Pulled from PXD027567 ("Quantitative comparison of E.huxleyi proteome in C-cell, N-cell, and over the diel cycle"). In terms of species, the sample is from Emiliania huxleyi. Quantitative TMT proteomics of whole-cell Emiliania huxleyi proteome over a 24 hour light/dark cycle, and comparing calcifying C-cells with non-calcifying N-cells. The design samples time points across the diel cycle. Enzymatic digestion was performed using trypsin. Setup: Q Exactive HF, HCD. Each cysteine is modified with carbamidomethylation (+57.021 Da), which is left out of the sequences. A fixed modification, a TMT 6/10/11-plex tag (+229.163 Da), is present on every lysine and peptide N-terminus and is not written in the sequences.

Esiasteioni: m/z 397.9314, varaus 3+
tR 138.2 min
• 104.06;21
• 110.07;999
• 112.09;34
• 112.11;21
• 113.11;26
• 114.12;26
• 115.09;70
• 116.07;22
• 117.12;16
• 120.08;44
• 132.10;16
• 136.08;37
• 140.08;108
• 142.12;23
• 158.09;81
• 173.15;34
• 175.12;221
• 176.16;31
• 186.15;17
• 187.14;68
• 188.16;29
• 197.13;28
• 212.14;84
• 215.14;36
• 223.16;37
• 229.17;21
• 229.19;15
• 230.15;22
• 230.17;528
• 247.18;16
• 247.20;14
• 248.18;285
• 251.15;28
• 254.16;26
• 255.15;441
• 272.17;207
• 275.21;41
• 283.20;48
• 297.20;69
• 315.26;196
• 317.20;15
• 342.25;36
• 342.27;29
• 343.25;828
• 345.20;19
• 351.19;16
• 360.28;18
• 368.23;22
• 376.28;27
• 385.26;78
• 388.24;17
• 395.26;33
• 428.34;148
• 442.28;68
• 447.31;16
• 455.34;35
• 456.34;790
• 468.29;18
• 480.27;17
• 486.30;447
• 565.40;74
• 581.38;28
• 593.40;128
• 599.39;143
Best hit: LIHITLPR
Probability correct: 0.99
Next best: n/a
Precursor error: +1.8 ppm | Explained intensity: 80% | Cleavages seen: 7 of 7 | Taxon: Emiliania huxleyi | Precursor neutral mass: 1190.772 Da
Annotation:
- imm H, 110.07
- imm R-17, 112.09
- y1-17, 158.09
- y1, 175.12
- int(IT-28), 187.14
- int(IT-18), 197.13
- int(IT), 215.14
- int(IH-28), 223.16
- tag ion, 230.17
- int(IH), 251.15
- y2-18, 254.16
- y2-17, 255.15
- y2, 272.17
- b3^2+, 297.20
- a1, 315.26
- b1, 343.25
- y3-17, 368.23
- y3, 385.26
- b5-18^2+, 395.26
- a2, 428.34
- b2, 456.34
- y4-18, 468.29
- y4, 486.30
- a3, 565.40
- y5-18, 581.38
- b3, 593.40
- y5, 599.39